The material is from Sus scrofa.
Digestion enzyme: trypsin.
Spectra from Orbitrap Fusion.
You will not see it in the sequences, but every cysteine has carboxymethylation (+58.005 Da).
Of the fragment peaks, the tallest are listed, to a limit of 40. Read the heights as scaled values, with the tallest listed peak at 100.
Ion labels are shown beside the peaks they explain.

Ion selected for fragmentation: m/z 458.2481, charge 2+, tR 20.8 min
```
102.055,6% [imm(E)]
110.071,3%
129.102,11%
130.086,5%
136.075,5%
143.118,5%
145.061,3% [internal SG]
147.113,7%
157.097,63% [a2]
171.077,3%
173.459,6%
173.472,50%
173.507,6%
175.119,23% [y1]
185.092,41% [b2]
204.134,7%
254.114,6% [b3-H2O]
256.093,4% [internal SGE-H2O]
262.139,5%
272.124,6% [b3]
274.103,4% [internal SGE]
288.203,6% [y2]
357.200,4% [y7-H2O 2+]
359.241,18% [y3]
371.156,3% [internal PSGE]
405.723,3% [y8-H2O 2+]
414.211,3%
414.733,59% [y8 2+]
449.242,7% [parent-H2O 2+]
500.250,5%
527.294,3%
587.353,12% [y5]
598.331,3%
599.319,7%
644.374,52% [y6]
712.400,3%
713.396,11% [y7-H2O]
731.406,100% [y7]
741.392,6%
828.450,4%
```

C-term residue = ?
R = arginine.

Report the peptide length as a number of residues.
Number of residues: 9.

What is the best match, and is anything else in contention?
SPSGEVAIR
Confidence in the match: very strong, 99%

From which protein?
Copine-3 (WWP1, A0A8D1GC38), residues 514 to 522; number of other genes with the same peptide: 1.